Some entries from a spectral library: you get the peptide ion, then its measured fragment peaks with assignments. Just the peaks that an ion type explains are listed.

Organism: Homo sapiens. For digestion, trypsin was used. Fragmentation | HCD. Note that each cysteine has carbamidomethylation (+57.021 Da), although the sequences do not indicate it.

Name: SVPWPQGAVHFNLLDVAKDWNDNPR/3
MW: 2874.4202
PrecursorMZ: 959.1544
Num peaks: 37
110.073 1 imm. H
159.093 2 imm. W
159.114 10 a2
187.109 4 b2
226.120 4 int PQ
256.146 32 int PW-28
272.174 6 y2
283.143 2 int PQG
284.141 39 int PW
354.181 2 int PQGA
369.190 1 y3-17
386.216 13 y3
453.249 1 int PQGAV
509.255 2 int PWPQ
522.752 2 y8(2+)
558.271 2 y9(2+)
590.309 2 int PQGAVH
607.807 2 y10(2+)
615.286 1 y5
801.367 11 y6
897.122 22 y23(3+)
916.394 12 y7
977.487 8 y16(2+)
1027.026 6 y17(2+)
1044.503 7 y8
1062.548 6 y18(2+)
1091.059 13 y19(2+)
1115.523 5 y9
1146.572 4 y20-17(2+)
1155.074 2 y20(2+)
1194.615 6 y21-18(2+)
1195.101 7 y21-17(2+)
1203.614 100 y21(2+)
1214.606 5 y10
1296.652 7 y22(2+)
1329.620 4 y11
1345.182 9 y23(2+)
Certainty: confident

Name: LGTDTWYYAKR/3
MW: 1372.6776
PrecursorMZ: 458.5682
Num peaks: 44
131.082 3 int GT-28
136.076 31 imm. Y
141.067 7 int GT-18
143.119 6 a2
158.093 5 y1-17
159.077 6 int GT
159.092 23 imm. W
171.113 10 b2
175.120 49 y1
189.088 6 int TD-28
199.072 5 int TD-18
200.141 6 int AK
217.083 13 int TD
244.167 5 a3
256.094 11 int GTD-18
260.140 10 int TW-28
269.162 4 y4(2+)
270.124 2 int TW-18
274.104 3 int GTD
286.189 4 y2-17
288.136 9 int TW
300.120 4 int TDT-18
303.215 9 y2
318.131 4 int TDT
322.156 5 int WY-28
350.150 3 int WY
350.693 3 y5(2+)
357.225 3 y3-17
374.253 24 y3
375.152 5 int GTDT
443.734 4 y6(2+)
494.259 10 y7(2+)
520.292 4 y4-17
537.318 69 y4
542.769 4 y8-18(2+)
551.772 7 y8(2+)
602.296 5 y9(2+)
621.803 16 y10-18(2+)
630.805 9 y10(2+)
683.357 4 y5-17
700.381 100 y5
886.459 46 y6
987.508 15 y7
1102.531 9 y8
Certainty: confident

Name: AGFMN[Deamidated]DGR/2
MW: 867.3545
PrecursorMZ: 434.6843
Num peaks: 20
112.087 2 imm. R-17
120.081 100 imm. F
129.066 5 b2
158.092 5 y1-17
175.119 22 y1
177.102 11 int GF-28
205.097 2 int GF
215.114 2 y2-17
232.141 42 y2
276.135 9 b3
330.141 2 y3-17
347.168 28 y3
362.103 1 int MN[Deamidated]D
444.183 1 y4-18
445.168 5 y4-17
462.194 43 y4
576.207 2 y5-17
593.235 38 y5
740.305 4 y6
797.325 8 y7
Certainty: confident